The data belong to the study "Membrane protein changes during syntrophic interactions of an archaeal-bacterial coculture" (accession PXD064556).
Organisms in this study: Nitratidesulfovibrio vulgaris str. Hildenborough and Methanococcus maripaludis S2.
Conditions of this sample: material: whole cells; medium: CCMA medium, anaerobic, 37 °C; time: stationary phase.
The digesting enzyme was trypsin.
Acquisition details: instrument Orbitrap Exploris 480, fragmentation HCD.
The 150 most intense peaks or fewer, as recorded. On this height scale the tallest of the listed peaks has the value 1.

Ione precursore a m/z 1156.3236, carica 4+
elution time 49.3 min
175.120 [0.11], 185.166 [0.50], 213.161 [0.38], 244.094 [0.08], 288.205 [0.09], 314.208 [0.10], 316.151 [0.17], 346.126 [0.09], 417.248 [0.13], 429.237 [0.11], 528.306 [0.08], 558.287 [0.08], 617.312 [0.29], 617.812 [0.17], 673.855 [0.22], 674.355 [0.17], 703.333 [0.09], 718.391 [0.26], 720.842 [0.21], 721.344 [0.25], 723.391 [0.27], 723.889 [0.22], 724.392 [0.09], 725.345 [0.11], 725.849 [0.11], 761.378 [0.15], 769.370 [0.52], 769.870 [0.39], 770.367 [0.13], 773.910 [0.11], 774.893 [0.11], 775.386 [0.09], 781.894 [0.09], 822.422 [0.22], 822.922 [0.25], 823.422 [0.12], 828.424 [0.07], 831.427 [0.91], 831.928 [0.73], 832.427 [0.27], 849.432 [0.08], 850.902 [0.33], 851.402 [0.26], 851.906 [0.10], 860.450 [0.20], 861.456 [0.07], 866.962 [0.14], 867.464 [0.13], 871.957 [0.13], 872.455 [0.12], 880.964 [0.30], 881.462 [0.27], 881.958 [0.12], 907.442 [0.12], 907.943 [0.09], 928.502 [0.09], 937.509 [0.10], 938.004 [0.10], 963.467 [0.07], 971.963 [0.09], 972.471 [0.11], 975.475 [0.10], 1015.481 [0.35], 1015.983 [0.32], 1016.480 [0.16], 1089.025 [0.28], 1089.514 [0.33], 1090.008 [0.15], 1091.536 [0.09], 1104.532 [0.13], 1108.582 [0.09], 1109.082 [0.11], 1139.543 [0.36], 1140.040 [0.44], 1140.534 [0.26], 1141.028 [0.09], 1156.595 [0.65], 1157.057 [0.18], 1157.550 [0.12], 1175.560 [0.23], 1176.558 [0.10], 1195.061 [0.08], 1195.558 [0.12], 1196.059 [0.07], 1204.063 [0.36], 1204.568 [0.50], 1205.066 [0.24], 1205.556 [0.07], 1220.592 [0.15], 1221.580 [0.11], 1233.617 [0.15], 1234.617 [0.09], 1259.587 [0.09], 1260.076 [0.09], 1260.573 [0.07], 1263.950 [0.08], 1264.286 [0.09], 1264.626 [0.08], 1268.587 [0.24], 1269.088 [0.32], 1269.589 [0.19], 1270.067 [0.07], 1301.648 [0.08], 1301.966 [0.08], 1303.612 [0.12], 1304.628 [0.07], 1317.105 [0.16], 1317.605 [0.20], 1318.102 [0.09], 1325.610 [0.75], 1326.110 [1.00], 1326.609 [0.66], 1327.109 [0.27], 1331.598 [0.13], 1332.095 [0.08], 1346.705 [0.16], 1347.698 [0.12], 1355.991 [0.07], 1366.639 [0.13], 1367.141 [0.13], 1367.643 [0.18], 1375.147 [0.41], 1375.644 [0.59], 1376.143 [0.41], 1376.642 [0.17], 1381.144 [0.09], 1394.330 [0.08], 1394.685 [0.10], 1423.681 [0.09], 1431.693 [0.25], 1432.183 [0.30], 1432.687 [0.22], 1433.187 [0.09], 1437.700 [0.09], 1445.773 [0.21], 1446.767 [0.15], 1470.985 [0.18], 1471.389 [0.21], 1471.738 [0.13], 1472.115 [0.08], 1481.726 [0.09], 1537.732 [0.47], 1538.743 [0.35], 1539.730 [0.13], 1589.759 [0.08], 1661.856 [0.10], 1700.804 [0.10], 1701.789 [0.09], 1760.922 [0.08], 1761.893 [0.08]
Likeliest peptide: VLTEDYLENRIVTDVLVNEETFSEIYPHQAEDVQTDEIR, confident, 99%
Molecular formula: C202H313N51O73
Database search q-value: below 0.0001
Protein: Uncharacterized protein (DVU_0410, Q72F08)
Position in protein: 26-64
Protein's organism: Nitratidesulfovibrio vulgaris
Order not shown by the fragments: V1-L2, E4-D5, L7-E8, N9-R10, Q34-D36
Peak identities: 175.120 y1 | 185.166 a2 | 213.161 b2 | 244.094 int. EN | 288.205 y2 | 314.208 b3 | 316.151 int. VTD | 346.126 int. TED | 417.248 y3 | 429.237 int. IVTD | 558.287 b5 | 617.312 b10(2+) | 617.812 b10(2+) isotope | 673.855 b11(2+) | 674.355 b11(2+) isotope | 703.333 b6-H2O | 720.842 y12(2+) | 721.344 b6 | 723.391 b12(2+) | 723.889 b12(2+) isotope | 724.392 b12(2+) 2nd isotope | 761.378 y6 | 769.370 y13(2+) | 769.870 y13(2+) isotope | 770.367 y13(2+) 2nd isotope | 773.910 b13(2+) | 822.422 b14-H2O(2+) | 822.922 b14-NH3(2+) | 823.422 b14-NH3(2+) isotope | 831.427 b14(2+) | 831.928 b14(2+) isotope | 832.427 b14(2+) 2nd isotope | 850.902 y14(2+) | 851.402 y14(2+) isotope | 851.906 y14(2+) 2nd isotope | 860.450 y7 | 861.456 y7 isotope | 871.957 b15-H2O(2+) | 872.455 b15-H2O(2+) isotope | 880.964 b15(2+) | 881.462 b15(2+) isotope | 881.958 b15(2+) 2nd isotope | 907.442 y15(2+) | 907.943 y15(2+) isotope | 928.502 b16-H2O(2+) | 937.509 b16(2+) | 938.004 b16(2+) isotope | 963.467 b8 | 971.963 y16(2+) | 972.471 y16(2+) isotope | 975.475 y8 | 1015.481 y17(2+) | 1015.983 y17(2+) isotope | 1016.480 y17(2+) 2nd isotope | 1089.025 y18(2+) | 1104.532 y9 | 1108.582 b19(2+) | 1109.082 b19(2+) isotope | 1139.543 y19(2+) | 1140.040 y19(2+) isotope | 1140.534 y19(2+) 2nd isotope | 1141.028 y19(2+) 3rd isotope | 1175.560 y10 | 1176.558 y10 isotope | 1195.061 y20-H2O(2+) | 1195.558 y20-H2O(2+) isotope | 1196.059 y20-H2O(2+) 2nd isotope | 1204.063 y20(2+) | 1204.568 y20(2+) isotope | 1205.066 y20(2+) 2nd isotope | 1220.592 y31(3+) | 1233.617 b10 | 1234.617 b10 isotope | 1259.587 y21-H2O(2+) | 1268.587 y21(2+) | 1269.088 y21(2+) isotope | 1269.589 y21(2+) 2nd isotope | 1303.612 y11 | 1317.105 y22-NH3(2+) | 1317.605 y22-NH3(2+) isotope | 1318.102 y22-NH3(2+) 2nd isotope | 1325.610 y22(2+) | 1326.110 y22(2+) isotope | 1326.609 y22(2+) 2nd isotope | 1327.109 y22(2+) 3rd isotope | 1346.705 b11 | 1347.698 b11 isotope | 1366.639 y23-NH3(2+) | 1367.141 y23-NH3(2+) isotope | 1367.643 y23-NH3(2+) 2nd isotope | 1375.147 y23(2+) | 1375.644 y23(2+) isotope | 1376.143 y23(2+) 2nd isotope | 1376.642 y23(2+) 3rd isotope | 1431.693 y24(2+) | 1432.183 y24(2+) isotope | 1432.687 y24(2+) 2nd isotope | 1433.187 y24(2+) 3rd isotope | 1445.773 b12 | 1446.767 b12 isotope | 1537.732 y13 | 1538.743 y13 isotope | 1661.856 b14 | 1700.804 y14 | 1760.922 b15